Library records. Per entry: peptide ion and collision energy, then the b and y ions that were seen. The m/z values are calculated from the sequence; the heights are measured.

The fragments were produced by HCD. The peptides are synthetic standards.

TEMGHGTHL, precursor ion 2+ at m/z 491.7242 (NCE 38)
231.0975   100 [b2]
269.1608   67 [y2]
427.2299   47 [y4]
621.3104   35 [y6]
752.3508   34 [y7]
564.2889   22 [y5]
282.6481   20 [y5++]
370.2085   18 [y3]
311.1588   16 [y6++]
376.6790   10 [y7++]
132.1019   8 [y1]
613.2399   8 [b6]
714.2875   7 [b7]
881.3934   5 [y8]
556.2184   4 [b5]
441.2003   2 [y8++]
851.3464   2 [b8]

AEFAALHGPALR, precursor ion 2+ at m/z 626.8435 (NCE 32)
513.3143   100 [y5]
650.3733   96 [y6]
526.8036   48 [y10++]
348.1554   46 [b3]
201.0870   42 [b2]
763.4573   37 [y7]
325.6903   35 [y6++]
834.4944   34 [y8]
419.1925   29 [b4]
490.2296   29 [b5]
175.1190   28 [y1]
453.2694   25 [y9++]
905.5316   22 [y9]
456.2929   21 [y4]
417.7509   20 [y8++]
1052.6000   12 [y10]
382.2323   11 [y7++]
591.3250   11 [y11++]
740.3726   10 [b7]
603.3137   9 [b6]
797.3940   4 [b8]
288.2030   3 [y2]
1078.5680   2 [b11]
965.4839   1 [b10]

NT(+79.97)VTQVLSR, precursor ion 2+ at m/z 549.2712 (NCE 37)
703.4097   100 [y6]
474.3035   28 [y4]
602.3621   28 [y5]
802.4781   26 [y7]
375.2350   23 [y3]
175.1190   12 [y1]
262.1510   12 [y2]
296.0642   6 [b2]
352.2085   1 [y6++]

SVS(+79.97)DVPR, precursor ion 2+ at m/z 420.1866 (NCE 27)
272.1717   100 [y2]
371.2401   65 [y3]
486.2671   34 [y4]
175.1190   15 [y1]
187.1077   7 [b2]
354.1061   2 [b3]
469.1330   1 [b4]

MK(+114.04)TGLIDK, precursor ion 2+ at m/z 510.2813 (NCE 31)
646.3770   100 [y6]
262.1397   44 [y2]
147.1128   25 [y1]
888.5149   25 [y7]
545.3293   20 [y5]
374.1856   17 [b2]
375.2238   13 [y3]
444.7611   13 [y7++]
645.3389   11 [b5]
758.4229   8 [b6]
475.2333   7 [b3]
488.3079   3 [y4]
273.1683   2 [y5++]
873.4499   2 [b7]

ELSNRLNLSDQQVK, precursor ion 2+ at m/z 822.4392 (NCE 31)
1142.5801   100 [b10]
147.1128   43 [y1]
940.5211   36 [b8]
1270.6385   36 [b11]
246.1812   29 [y2]
502.2984   29 [y4]
699.8522   29 [b12++]
1398.6971   29 [b12]
635.8229   21 [b11++]
757.9179   21 [y13++]
1027.5531   21 [b9]
374.2398   14 [y3]
600.3100   14 [b5]
701.3759   14 [y12++]
704.3574   14 [y6]
713.3940   14 [b6]
749.3864   14 [b13++]
827.4370   14 [b7]
931.4843   14 [y8]
1497.7656   14 [b13]

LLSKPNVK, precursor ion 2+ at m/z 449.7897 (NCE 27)
672.4039   100 [y6]
457.2769   33 [y4]
393.2476   30 [y7++]
227.1754   22 [b2]
785.4880   16 [y7]
336.7056   15 [y6++]
585.3719   8 [y5]
147.1128   7 [y1]
752.4665   5 [b7]
246.1812   2 [y2]
314.2074   2 [b3]
653.3981   2 [b6]

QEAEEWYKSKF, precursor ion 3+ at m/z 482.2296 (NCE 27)
594.2902   100 [y9++]
558.7717   50 [y8++]
494.2504   49 [y7++]
166.0863   44 [y1]
672.3715   32 [y5]
640.3013   29 [b10++]
429.7291   26 [y6++]
509.3082   24 [y4]
858.4509   15 [y6]
381.2133   14 [y3]
658.8115   12 [y10++]
336.6894   10 [y5++]
294.1812   8 [y2]
987.4935   8 [y7]
258.1085   6 [b2]
255.1577   4 [y4++]
587.2308   2 [b5]

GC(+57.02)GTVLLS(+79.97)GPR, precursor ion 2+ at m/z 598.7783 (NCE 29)
722.3597   100 [y6]
979.4973   82 [y9]
218.0594   80 [b2]
175.1190   61 [y1]
821.4281   49 [y7]
329.1932   47 [y3]
496.1915   41 [y4]
570.2676   33 [y10++]
376.1285   25 [b4]
609.2756   25 [y5]
922.4758   24 [y8]
275.0808   18 [b3]
272.1717   11 [y2]
411.2177   10 [y7++]
588.2810   9 [b6]

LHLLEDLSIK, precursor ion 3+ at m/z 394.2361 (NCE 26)
364.2343   100 [b3]
347.2289   71 [y3]
251.1503   57 [b2]
147.1128   46 [y1]
721.3879   41 [b6]
575.3399   38 [y5]
477.3184   28 [b4]
460.3130   26 [y4]
260.1969   16 [y2]
704.3825   15 [y6]
606.3610   12 [b5]
230.6601   9 [y4++]

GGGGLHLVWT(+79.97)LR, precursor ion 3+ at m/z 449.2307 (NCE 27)
115.0502   100 [b2]
616.3210   92 [y10++]
288.2030   68 [y2]
587.8102   40 [y9++]
655.2963   36 [y4]
867.4488   28 [y6]
754.3647   26 [y5]
175.1190   22 [y1]
469.2170   21 [y3]
559.2996   15 [y8++]
644.8317   15 [y11++]
328.1518   12 [y4++]
592.3202   12 [b7]
172.0717   11 [b3]
691.3886   11 [b8]

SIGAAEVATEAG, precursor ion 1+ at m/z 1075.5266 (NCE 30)
529.2617   100 [b6]
628.3301   74 [b7]
400.2191   54 [b5]
329.1819   37 [b4]
258.1448   35 [b3]
699.3672   26 [b8]
377.1667   15 [y4]
800.4149   15 [b9]
201.1234   13 [b2]
448.2038   13 [y5]
929.4575   13 [b10]

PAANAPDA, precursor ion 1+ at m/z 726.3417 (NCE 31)
425.2143   100 [b5]
302.1347   76 [y3]
354.1772   69 [b4]
240.1343   37 [b3]
169.0972   27 [b2]
373.1718   19 [y4]
637.2940   7 [b7]
522.2671   5 [b6]
558.2518   3 [y6]